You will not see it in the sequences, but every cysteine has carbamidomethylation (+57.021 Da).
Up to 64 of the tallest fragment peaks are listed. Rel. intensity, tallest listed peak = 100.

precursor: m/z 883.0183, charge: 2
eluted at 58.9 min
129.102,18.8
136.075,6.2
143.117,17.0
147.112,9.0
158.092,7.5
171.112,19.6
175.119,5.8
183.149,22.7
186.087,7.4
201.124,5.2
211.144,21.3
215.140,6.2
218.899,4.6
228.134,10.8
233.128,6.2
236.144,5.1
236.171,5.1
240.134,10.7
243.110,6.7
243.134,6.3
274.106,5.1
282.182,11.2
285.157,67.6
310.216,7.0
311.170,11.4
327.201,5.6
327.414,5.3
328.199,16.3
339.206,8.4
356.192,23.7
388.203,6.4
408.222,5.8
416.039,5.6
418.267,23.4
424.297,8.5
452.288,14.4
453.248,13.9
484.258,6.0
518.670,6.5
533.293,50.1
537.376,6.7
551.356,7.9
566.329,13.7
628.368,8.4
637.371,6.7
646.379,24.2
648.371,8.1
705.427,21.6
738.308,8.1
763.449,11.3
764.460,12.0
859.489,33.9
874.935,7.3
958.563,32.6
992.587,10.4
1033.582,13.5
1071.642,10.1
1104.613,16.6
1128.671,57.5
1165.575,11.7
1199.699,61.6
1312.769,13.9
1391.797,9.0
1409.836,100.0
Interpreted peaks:
147.112 → y1
418.267 → y4
533.293 → y5
646.379 → y6
859.489 → y8
958.563 → y9
1071.642 → y10
1128.671 → y11
1199.699 → y12
1312.769 → y13
1409.836 → y14
705.427 → y14^2
171.112 → b2
285.157 → b3
356.192 → b4
453.248 → b5
566.329 → b6
637.371 → b7
129.102 → y1-H2O
628.368 → y6-H2O
143.117 → a2
328.199 → a4
158.092 → internal-NA-CO
183.149 → internal-PI-CO
186.087 → internal-NA
211.144 → internal-PI
215.140 → internal-TI
228.134 → internal-LN
274.106 → internal-N[Deamidated]GT
282.182 → internal-API
327.201 → internal-LVN
452.288 → internal-PIAGL
551.356 → internal-PIAGLV
Proposed peptide: GLNAPIAGLVNVLN[Deamidated]GTIK (high)
Chemical formula: C79H137N21O24; Precursor mass error: +4.3 ppm; Bond coverage: 13 of 17; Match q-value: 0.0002; From protein: Large ribosomal subunit protein uL10 (rplJ, E6MHS9); Protein positions: 141-158; Species: Pseudoramibacter alactolyticus; Precursor neutral mass: 1764.022 Da; Order not shown by the fragments: G1-L2, N11-V12, G15-I17

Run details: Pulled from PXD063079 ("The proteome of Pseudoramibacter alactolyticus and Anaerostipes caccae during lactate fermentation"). Species in the dataset: Anaerostipes caccae and Pseudoramibacter alactolyticus. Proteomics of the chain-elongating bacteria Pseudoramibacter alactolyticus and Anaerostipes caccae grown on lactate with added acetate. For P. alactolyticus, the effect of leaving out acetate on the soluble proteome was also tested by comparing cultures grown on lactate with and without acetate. Sample details: material: cells; time: mid-exponential phase. The proteins underwent trypsin digestion. Which instrument and fragmentation? Q Exactive and HCD.